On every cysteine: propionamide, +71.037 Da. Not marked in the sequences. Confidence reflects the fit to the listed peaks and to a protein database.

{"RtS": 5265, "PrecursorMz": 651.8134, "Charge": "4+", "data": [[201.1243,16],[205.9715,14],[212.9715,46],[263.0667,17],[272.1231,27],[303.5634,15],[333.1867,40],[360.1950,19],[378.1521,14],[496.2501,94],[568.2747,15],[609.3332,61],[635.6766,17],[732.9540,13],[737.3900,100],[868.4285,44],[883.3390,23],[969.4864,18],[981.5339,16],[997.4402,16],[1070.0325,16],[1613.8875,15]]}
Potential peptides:
- GVDLDQLLDM[+15.9949]SYEQLMQLYSAR | 0.90
PTMs: oxidation on M10 | Calculated monoisotopic mass: 2603.2247 Da | Precursor error: -0.1 ppm | Matched intensity: 64% | Bond coverage: 7 of 21
Fragment assignments: 263.0667 is int DM[+15.9949], 272.1231 is b3+, 333.1867 is y3+, 360.1950 is y6-H2O++, 496.2501 is y4+, 609.3332 is y5+, 737.3900 is y6+, 868.4285 is y7+, 969.4864 is b9+

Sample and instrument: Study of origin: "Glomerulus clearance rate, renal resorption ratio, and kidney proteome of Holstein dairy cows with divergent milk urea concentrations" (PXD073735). This one is from Bos taurus. Enzymatic digestion was performed using trypsin. Tandem mass spectra were obtained on Q Exactive HF.